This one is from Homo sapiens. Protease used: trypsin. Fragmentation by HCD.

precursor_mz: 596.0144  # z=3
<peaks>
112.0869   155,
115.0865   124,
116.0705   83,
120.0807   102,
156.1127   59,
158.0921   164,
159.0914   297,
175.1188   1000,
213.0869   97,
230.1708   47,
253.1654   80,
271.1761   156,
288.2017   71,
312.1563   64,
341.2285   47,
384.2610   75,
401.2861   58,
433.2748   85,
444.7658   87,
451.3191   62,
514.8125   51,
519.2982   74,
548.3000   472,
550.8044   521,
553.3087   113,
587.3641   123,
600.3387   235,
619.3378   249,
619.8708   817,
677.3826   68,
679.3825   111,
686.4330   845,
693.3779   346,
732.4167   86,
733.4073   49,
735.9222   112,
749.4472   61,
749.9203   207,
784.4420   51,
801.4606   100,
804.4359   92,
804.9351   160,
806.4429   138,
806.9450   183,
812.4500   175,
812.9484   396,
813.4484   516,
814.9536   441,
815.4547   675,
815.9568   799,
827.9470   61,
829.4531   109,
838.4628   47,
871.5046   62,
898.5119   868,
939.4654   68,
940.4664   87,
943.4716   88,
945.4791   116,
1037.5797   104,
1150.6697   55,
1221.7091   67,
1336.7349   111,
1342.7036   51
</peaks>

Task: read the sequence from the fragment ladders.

Precursor (3+) at m/z 596.0144: neutral mass 1785.021 Da.

y series | from C-terminus | start H2O + H+ (19.018):
y1 175.1188: +156.1010 = R
y2 288.2017: +113.0829 = L/I
y3 401.2861: +113.0844 = L/I
y4 587.3641: +186.0780 = W
y5 686.4330: +99.0689 = V
y6 801.4606: +115.0276 = D
y7 898.5119: +97.0513 = P
From the final y ion to the whole peptide (MH+): 887.52 = an unassigned stretch

The b-ion series, read from the N-terminus, with a start of 1.007 (one proton):
b1 433.2748: +432.2675 = Q with the terminal +304.21
b2 548.3000: +115.0252 = D
b3 619.3378: +71.0378 = A
b4 732.4167: +113.0789 = L/I

Between the cleavages of b 732.4167 and y 898.5119, by the precursor mass: 156.11 = R

The assignment is (+304.21)-QDALRPDVWLLR, and calculation gives its mass as 1785.022 Da. The steps do not tell L from I, so the letters chosen there are not shown by the ladders.

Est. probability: 99%
Fragment ions: 175.1188 is y1 | 288.2017 is y2 | 401.2861 is y3 | 587.3641 is y4 | 686.4330 is y5 | 801.4606 is y6 | 898.5119 is y7 | 619.8708 is y10(2+) | 677.3826 is y11(2+) | 433.2748 is b1 | 548.3000 is b2 | 619.3378 is b3 | 732.4167 is b4 | 444.7658 is b5(2+) | 550.8044 is b7(2+) | 600.3387 is b8(2+) | 693.3779 is b9(2+) | 749.9203 is b10(2+) | 158.0921 is y1-NH3 | 271.1761 is y2-NH3 | 384.2610 is y3-NH3 | 784.4420 is y6-NH3 | 1037.5797 is y8-NH3 | 519.2982 is y8-NH3(2+) | 1150.6697 is y9-NH3 | 1221.7091 is y10-NH3 | 1336.7349 is y11-NH3 | 213.0869 is int(PD) | 312.1563 is int(PDV) | 341.2285 is int(ALR) | 112.0869 is imm. R-NH3 | 159.0914 is imm. W